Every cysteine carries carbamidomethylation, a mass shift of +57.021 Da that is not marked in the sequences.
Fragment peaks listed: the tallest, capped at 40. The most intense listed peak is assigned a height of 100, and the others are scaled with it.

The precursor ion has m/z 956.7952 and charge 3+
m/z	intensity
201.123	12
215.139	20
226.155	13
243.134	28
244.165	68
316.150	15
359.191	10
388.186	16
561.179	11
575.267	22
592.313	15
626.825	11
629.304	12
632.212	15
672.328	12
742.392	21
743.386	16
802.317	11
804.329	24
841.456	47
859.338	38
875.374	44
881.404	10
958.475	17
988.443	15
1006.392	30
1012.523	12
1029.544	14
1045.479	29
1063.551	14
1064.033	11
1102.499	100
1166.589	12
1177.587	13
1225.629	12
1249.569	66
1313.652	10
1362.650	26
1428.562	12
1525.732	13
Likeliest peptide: LGHSFSLVGNK(+43.01)CYLFGGLANDSEDPK
Certainty: firm, 99%
Close rivals: none
Molecular formula: C126H190N34O41S; Theoretical neutral mass: 2867.3548 Da; Mass error: +3.1 ppm; Backbone bonds with an ion: 15 of 25; Protein: Host cell factor 1 (HCFC1, P51610); Taxon: Homo sapiens; Order not shown by the fragments: L1-S6, G9-N10, G17-L18, N20-D21, S22-E23, P25-K26
Annotated peaks: 201.123 internal SL | 226.155 y2-H2O | 244.165 y2 | 359.191 y3 | 575.267 y5 | 592.313 b11²⁺ | 629.304 b6 | 672.328 b12²⁺ | 742.392 b7 | 804.329 y7 | 841.456 b8 | 875.374 y8 | 1012.523 b10 | 1045.479 y10 | 1102.499 y11 | 1166.589 b11-NH3 | 1249.569 y12 | 1362.650 y13

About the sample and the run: Sample from Homo sapiens. Sample details: strain: LoVo. The digestion used trypsin. The peptide ions were fragmented by HCD.